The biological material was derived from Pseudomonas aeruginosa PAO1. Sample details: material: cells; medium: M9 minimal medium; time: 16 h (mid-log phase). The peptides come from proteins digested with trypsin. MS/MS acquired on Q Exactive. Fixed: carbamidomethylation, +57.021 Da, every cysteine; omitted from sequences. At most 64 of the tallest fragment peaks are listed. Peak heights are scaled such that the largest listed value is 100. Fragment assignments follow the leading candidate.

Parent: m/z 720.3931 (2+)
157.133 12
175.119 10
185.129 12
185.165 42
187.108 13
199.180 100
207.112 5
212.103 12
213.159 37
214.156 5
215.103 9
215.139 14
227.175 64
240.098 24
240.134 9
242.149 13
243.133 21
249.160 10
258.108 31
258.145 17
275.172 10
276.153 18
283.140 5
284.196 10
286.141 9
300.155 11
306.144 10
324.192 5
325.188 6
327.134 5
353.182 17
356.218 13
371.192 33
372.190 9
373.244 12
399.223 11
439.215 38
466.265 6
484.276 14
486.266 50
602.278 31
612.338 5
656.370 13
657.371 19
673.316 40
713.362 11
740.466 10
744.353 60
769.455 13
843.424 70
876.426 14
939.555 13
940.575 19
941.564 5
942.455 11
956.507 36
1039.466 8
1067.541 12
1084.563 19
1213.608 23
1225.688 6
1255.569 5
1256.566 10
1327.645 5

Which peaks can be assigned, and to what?
y2 276.153
y3 439.215
y4 602.278
y5 673.316
y6 744.353
y7 843.424
y8 956.507
y9 1084.563
y10 1213.608
b2 227.175
b3 356.218
b4 484.276
y2-H2O 258.145
y9-NH3 1067.541
b4-H2O 466.265
a2 199.180
internal-QI-CO 214.156
internal-LE-CO 215.139
internal-EQ-H2O 240.098
internal-QI 242.149
internal-LE 243.133
internal-EQ 258.108
internal-AAY 306.144
internal-YY 327.134
internal-LEQ-H2O 353.182
internal-LEQ 371.192

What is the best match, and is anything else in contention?
ILEQIVAAYYEK 99%
Likely also present: VLADVGLLGLPNAGK, 2+, precursor 718.93. Ions: b2 213.159, y3 275.172, b3 284.196, b4 399.223, y5 486.266, y7 656.370, y8 769.455, y10 939.555